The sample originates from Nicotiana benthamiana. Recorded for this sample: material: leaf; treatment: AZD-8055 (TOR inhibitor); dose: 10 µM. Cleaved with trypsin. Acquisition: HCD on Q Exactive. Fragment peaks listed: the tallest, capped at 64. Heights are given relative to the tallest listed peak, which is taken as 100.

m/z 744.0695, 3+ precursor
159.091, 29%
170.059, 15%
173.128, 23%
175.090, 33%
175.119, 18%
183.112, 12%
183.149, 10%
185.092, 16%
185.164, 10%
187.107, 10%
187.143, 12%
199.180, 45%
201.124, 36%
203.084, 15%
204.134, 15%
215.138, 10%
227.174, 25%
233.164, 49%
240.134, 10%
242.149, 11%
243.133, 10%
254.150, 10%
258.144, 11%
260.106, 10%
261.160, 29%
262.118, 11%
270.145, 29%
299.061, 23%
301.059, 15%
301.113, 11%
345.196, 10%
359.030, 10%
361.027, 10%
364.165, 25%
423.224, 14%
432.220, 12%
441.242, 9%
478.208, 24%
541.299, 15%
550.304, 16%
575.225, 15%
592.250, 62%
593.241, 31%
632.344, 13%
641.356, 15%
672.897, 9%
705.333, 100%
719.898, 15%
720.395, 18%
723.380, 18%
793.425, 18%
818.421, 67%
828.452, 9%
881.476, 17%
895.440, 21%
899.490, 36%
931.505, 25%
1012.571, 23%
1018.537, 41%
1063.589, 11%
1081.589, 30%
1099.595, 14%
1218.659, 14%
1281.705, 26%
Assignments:
y2: 204.134
y3: 364.165
y4: 478.208
y5: 592.250
y6: 705.333
y7: 818.421
y8: 931.505
y9: 1018.537
y11: 1218.659
b2: 227.174
b8: 828.452
b9: 899.490
b10: 1012.571
b11: 1099.595
y2-NH3: 187.107
y5-NH3: 575.225
b9-H2O: 881.476
b11-H2O: 1081.589
b13-H2O: 1281.705
a2: 199.180
internal-LS-CO: 173.128
internal-LS-H2O: 183.112
internal-LS: 201.124
Likeliest peptide: LLGTNLDTALSLSLLLNNC(+57.02)GK
Confidence: 0.90
Not ruled out: none
Formula: C96H168N26O32S
Theoretical neutral mass: 2229.2039 Da
Mass error: -7.7 ppm
Explained intensity: 51%
Backbone bonds with an ion: 13 of 20
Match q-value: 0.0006